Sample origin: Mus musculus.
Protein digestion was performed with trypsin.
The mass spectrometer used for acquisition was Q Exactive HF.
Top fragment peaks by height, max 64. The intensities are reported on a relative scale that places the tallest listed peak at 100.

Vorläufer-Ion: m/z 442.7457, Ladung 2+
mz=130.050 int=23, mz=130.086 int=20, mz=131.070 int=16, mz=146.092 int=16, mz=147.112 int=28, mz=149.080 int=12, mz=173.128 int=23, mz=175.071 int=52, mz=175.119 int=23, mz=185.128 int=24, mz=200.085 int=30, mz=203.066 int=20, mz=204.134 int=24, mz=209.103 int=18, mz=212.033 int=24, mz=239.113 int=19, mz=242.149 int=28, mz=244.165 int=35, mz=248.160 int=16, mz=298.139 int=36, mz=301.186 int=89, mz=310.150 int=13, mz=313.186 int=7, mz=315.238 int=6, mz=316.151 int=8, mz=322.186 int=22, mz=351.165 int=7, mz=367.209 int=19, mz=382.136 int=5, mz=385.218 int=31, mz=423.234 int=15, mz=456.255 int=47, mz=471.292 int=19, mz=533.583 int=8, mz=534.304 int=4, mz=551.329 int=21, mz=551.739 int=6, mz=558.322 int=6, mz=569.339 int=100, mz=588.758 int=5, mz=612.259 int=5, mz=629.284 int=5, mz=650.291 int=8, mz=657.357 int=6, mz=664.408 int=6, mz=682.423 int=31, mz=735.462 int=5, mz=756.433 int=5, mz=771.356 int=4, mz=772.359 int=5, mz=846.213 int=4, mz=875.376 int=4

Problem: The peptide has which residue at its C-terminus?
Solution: The residue is lysine (K).

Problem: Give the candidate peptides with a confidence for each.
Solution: DSILAHTK (99%)

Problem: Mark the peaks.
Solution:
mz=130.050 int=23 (n/a), mz=130.086 int=20 (y1-NH3), mz=131.070 int=16 (n/a), mz=146.092 int=16 (n/a), mz=147.112 int=28 (y1), mz=149.080 int=12 (n/a), mz=173.128 int=23 (n/a), mz=175.071 int=52 (a2), mz=175.119 int=23 (n/a), mz=185.128 int=24 (internal-LA), mz=200.085 int=30 (n/a), mz=203.066 int=20 (b2), mz=204.134 int=24 (n/a), mz=209.103 int=18 (internal-AH), mz=212.033 int=24 (n/a), mz=239.113 int=19 (internal-HT), mz=242.149 int=28 (n/a), mz=244.165 int=35 (n/a), mz=248.160 int=16 (y2), mz=298.139 int=36 (b3-H2O), mz=301.186 int=89 (n/a), mz=310.150 int=13 (internal-AHT), mz=313.186 int=7 (n/a), mz=315.238 int=6 (n/a), mz=316.151 int=8 (b3), mz=322.186 int=22 (internal-LAH), mz=351.165 int=7 (n/a), mz=367.209 int=19 (y3-H2O), mz=382.136 int=5 (n/a), mz=385.218 int=31 (y3), mz=423.234 int=15 (internal-LAHT), mz=456.255 int=47 (y4), mz=471.292 int=19 (n/a), mz=533.583 int=8 (n/a), mz=534.304 int=4 (n/a), mz=551.329 int=21 (y5-H2O), mz=551.739 int=6 (n/a), mz=558.322 int=6 (n/a), mz=569.339 int=100 (y5), mz=588.758 int=5 (n/a), mz=612.259 int=5 (n/a), mz=629.284 int=5 (n/a), mz=650.291 int=8 (n/a), mz=657.357 int=6 (n/a), mz=664.408 int=6 (y6-H2O), mz=682.423 int=31 (y6), mz=735.462 int=5 (n/a), mz=756.433 int=5 (n/a), mz=771.356 int=4 (n/a), mz=772.359 int=5 (n/a), mz=846.213 int=4 (n/a), mz=875.376 int=4 (n/a)

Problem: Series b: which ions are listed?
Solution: b2 and b3.